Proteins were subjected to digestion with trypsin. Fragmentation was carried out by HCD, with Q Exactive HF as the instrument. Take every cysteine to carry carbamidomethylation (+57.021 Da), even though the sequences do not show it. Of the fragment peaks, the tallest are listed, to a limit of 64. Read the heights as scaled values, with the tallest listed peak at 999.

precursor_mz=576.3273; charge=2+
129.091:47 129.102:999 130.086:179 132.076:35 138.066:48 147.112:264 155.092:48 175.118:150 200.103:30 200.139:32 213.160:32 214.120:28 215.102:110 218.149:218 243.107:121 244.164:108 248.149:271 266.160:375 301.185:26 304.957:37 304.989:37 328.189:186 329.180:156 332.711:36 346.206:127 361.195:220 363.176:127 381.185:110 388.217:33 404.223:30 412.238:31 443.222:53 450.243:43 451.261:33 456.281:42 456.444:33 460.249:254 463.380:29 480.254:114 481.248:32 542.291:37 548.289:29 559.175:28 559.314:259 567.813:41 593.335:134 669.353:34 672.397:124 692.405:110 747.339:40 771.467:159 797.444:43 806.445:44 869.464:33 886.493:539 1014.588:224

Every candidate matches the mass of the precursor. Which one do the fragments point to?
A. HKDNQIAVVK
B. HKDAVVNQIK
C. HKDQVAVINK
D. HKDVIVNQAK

Option D, HKDVIVNQAK. Compare the matched b and y ions: 6 for A, 7 for B, 6 for C and 15 for D.

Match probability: 0.99
Explained peaks: y1-H2O 129.10, y1-NH3 130.09, y1 147.11, internal-QA 200.10, y2-H2O 200.14, internal-VI 213.16, internal-DV 215.10, y2 218.15, internal-NQ 243.11, b2-H2O 248.15, b2 266.16, y6-NH3^2+ 328.19, y3-NH3 329.18, y3 346.21, b3-H2O 363.18, b3 381.19, y4-NH3 443.22, internal-KDVI 456.28, y4 460.25, b4 480.25, y5-NH3 542.29, y5 559.31, precursor-NH3^2+ 567.81, b5 593.34, y6 672.40, b6 692.41, y7 771.47, b7 806.45, y8-NH3 869.46, y8 886.49, y9 1014.59